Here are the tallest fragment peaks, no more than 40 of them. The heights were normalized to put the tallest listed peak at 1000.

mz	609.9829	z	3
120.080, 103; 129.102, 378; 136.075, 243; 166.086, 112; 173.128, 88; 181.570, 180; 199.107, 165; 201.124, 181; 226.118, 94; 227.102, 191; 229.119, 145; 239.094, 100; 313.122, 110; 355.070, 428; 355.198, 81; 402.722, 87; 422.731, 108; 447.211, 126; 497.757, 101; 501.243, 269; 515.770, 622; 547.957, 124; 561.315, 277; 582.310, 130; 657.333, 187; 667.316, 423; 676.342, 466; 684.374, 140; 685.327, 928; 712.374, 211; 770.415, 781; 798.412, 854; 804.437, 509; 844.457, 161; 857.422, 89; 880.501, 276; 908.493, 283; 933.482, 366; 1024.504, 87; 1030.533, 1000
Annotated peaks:
- y4, 561.315
- y5 +D, 676.342
- y6 +K, 804.437
- y6^2+, 402.722
- y7 +E, 933.482
- y8 +P, 1030.533
- y8^2+, 515.770
- b4, 501.243
- b6 +PS, 685.327
- b7 +L, 798.412
- b9 +PE, 1024.504
- b6-H2O, 667.316
- a6, 657.333
- a7, 770.415
- internal SL-CO, 173.128
- internal PE-CO, 199.107
- internal SL, 201.124
- internal PE, 227.102
- internal PEK, 355.198
Putative IDs:
  REQSPSLPEKDTVRW (prob. 99%)
Monoisotopic mass: 1826.9275 Da; Precursor mass error: -0.3 ppm; Cleavages seen: 7 of 14; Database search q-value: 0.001; Protein: Heat shock 70 kDa protein 12B (HSPA12B, Q96MM6); Location: 189-203; Taxon: Homo sapiens; Measured neutral mass: 1826.927 Da; Order taken from the database: R1-S4, P5-S6, T12-W15

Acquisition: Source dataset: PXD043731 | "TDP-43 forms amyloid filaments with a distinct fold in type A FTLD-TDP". Sample organism: Homo sapiens. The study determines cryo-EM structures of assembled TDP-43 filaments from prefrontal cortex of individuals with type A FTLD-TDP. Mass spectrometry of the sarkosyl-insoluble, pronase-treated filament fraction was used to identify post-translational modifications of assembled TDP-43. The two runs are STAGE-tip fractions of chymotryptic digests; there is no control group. Sarkosyl-insoluble, pronase-treated TDP-43 filaments dissolved in HFIP, reduced, alkylated, chymotrypsin-digested, STAGE-tip fractionated; nanoLC C18 (HSS T3) on Orbitrap Eclipse, DDA HCD MS2. Digestion was done with chymotrypsin. The fragmentation method was HCD, and the measurements were made on Orbitrap Eclipse.